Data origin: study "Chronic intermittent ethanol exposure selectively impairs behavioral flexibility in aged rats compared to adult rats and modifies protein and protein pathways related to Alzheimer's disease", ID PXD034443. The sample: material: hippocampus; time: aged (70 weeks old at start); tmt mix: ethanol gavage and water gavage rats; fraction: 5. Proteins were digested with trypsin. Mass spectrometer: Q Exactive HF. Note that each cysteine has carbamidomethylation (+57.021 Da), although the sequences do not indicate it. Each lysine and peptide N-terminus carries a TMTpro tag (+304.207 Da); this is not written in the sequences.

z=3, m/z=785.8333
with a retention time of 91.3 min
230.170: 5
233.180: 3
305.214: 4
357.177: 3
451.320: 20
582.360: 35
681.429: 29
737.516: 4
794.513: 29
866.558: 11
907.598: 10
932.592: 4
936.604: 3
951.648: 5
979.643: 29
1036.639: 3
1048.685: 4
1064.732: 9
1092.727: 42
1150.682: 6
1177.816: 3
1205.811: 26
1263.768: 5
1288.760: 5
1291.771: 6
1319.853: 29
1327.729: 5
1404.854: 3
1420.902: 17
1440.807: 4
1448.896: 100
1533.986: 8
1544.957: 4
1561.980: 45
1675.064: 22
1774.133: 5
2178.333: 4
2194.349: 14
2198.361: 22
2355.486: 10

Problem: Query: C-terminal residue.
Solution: K (lysine).

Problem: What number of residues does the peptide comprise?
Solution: It contains 12 residues.

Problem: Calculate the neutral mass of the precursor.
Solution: In daltons, 2354.478, from (m/z − 1.00728) × 3.

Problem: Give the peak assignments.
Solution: cleaved tag at 305.21, int INE at 357.18, y1 at 451.32, y2 at 582.36, y3 at 681.43, b1 at 737.52, y4 at 794.51, b2 at 866.56, y5 at 907.60, a3 at 951.65, b3 at 979.64, y6 at 1036.64, a4 at 1064.73, b4 at 1092.73, y7 at 1150.68, a5 at 1177.82, b5 at 1205.81, y8 at 1263.77, b6 at 1319.85, a7 at 1420.90, b7 at 1448.90, a8 at 1533.99, b8-NH3 at 1544.96, b8 at 1561.98, b9 at 1675.06, b10 at 1774.13, parent at 2355.49

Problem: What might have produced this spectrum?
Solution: KELIINEILVMK
P(correct): 0.99
Competing matches: none

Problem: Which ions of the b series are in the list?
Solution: b1, b2, b3, b4, b5, b6, b7, b8, b9 and b10.